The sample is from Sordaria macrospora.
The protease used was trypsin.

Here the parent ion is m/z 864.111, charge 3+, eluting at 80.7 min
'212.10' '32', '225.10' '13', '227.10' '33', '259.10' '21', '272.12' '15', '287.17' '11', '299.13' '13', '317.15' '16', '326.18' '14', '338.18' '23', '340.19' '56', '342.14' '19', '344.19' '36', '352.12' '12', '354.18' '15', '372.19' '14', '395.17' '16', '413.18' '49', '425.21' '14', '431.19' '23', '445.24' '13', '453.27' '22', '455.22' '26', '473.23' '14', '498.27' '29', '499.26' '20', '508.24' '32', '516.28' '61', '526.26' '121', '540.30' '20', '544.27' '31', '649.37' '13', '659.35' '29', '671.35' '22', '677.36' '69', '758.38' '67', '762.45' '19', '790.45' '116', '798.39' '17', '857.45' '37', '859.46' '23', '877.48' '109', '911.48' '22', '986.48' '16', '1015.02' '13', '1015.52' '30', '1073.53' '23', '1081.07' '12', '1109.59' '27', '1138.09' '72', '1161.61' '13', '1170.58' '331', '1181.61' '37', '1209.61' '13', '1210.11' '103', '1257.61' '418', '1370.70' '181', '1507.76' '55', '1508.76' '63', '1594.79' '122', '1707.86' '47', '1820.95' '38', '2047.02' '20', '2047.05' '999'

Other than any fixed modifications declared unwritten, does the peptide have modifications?
The answer is no.

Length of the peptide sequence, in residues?
A total of 25 residues.

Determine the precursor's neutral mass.
It comes to 2589.311 Da, via (m/z − 1.00728) × 3.

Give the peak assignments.
y5 (671.35); y6 (758.38); y7 (857.45); y9 (1073.53); y10 (1170.58); y11 (1257.61); y12 (1370.70); y13 (1507.76); y14 (1594.79); y15 (1707.86); y16 (1820.95); y18 (2047.05); y23++ (1209.61); b4 (317.15); b6 (431.19); b7 (544.27); y18-H2O++ (1015.02); b3-H2O (212.10); b4-H2O (299.13); b6-H2O (413.18); b7-H2O (526.26); a7 (516.28); int. SH (225.10); int. PE (227.10); int. GSGG (259.10); int. SPS (272.12); int. LSH (338.18); int. IPE (340.19); int. SHLS (425.21); int. IPEL (453.27); int. PELLS (540.30); int. PELLSH (677.36); y18-H2O++ 13C (1015.52); y13 13C (1508.76)

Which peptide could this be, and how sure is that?
ATGSGGIPELLSHLSPSEVSYAYVR
Certainty: very strong

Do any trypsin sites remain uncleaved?
No.

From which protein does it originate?
ADF-H domain-containing protein (SMACR_08512, A0A8S8ZV28), residues 41 to 65.

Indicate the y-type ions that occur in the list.
y5, y6, y7, y9, y10, y11, y12, y13, y14, y15, y16, y18 and y23.

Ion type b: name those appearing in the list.
b4, b6 and b7.